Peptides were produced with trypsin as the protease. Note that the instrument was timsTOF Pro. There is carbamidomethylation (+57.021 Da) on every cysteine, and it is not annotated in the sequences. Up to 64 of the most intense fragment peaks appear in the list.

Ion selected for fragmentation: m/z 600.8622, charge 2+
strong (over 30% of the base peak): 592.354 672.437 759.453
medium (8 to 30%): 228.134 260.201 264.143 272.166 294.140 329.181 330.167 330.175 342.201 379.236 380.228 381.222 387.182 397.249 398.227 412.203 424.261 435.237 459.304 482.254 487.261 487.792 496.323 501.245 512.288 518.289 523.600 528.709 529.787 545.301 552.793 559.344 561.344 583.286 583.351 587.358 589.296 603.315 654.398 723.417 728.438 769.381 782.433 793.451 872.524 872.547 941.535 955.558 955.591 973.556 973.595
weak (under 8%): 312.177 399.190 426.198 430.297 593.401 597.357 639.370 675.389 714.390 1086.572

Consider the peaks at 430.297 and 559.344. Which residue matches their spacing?
The gap equals 129.047 and corresponds to glutamate (E), which has a residue mass of 129.043.

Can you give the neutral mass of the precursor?
By the relation M = (m/z − 1.00728) × 2, M is 1199.710 Da.

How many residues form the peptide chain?
11 amino acid residues.

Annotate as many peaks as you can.
260.201 y2 +LK; 430.297 y4 +GL; 559.344 y5 +E; 672.437 y6 +L; 759.453 y7 +S; 380.228 y7^2; 872.547 y8 +L; 973.595 y9 +T; 228.134 b2 +LN; 329.181 b3 +T; 941.535 b9; 955.591 y9-H2O; 424.261 b4-H2O; 592.354 p-NH3^2; 330.167 internal SLE

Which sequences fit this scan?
{"LNTLSLEGLLK": 0.99}

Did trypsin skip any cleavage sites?
None were missed.

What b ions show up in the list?
b2, b3 and b9.